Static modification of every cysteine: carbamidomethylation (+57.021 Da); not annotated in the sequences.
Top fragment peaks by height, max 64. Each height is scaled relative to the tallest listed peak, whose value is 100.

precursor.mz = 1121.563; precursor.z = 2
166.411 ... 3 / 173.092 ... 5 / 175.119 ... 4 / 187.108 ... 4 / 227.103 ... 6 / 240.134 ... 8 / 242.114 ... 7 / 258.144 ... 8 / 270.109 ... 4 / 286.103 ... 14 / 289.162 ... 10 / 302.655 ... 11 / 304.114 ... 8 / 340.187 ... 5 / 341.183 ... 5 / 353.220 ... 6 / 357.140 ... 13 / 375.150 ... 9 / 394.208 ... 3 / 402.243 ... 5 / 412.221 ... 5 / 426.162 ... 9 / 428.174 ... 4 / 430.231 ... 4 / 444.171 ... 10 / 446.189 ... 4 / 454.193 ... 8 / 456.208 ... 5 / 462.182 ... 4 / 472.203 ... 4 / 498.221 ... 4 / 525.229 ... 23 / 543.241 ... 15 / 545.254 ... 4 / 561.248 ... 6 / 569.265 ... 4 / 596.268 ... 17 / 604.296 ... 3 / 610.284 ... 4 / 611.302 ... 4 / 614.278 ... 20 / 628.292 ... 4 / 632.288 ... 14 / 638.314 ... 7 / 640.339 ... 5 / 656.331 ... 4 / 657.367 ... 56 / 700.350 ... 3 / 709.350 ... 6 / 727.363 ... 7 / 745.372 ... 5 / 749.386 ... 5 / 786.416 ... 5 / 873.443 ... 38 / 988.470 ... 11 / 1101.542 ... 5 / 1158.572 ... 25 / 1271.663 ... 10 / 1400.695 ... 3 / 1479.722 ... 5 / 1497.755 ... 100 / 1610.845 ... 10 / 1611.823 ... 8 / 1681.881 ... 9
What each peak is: internal TA at 173.092, y1 at 175.119, internal SV at 187.108, internal PE at 227.103, internal ASV-H2O at 240.134, internal ASV at 258.144, b3-H2O at 286.103, y3 at 289.162, b3 at 304.114, internal LPE at 340.187, b4-H2O at 357.140, b4 at 375.150, y4 at 402.243, b5-H2O at 444.171, b5 at 462.182, b6-H2O at 543.241, b6 at 561.248, a7 at 604.296, b7-H2O at 614.278, b7 at 632.288, y7-NH3 at 640.339, y7 at 657.367, b8-H2O at 727.363, b8 at 745.372, y15^2 at 749.386, y8 at 786.416, y9 at 873.443, y10 at 988.470, y11 at 1101.542, y12 at 1158.572, y13 at 1271.663, y14 at 1400.695, y15-H2O at 1479.722, y15 at 1497.755, y16 at 1610.845, y17 at 1681.881
Suggested sequence: SDTASVALPELGIDSEPGTLGGR
Probability correct: 0.99
Modified residues: none | Explained intensity: 73% | Cleavages seen: 17 of 22

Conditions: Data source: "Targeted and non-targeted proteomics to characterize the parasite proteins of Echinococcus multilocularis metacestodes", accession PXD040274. The sample was prepared from Echinococcus multilocularis. Vesicle tissue lysed in 8 M urea, reduced, alkylated, short SDS-PAGE, lane cut into five slices, in-gel trypsin digestion; nanoLC C18 40-min gradient on Q Exactive, data-dependent top-10 label-free acquisition. Experimental condition: material: metacestode vesicle tissue; method: nanoLC C18, Q Exactive, data-dependent label-free. The protease here was trypsin. MS2 fragmentation method: HCD.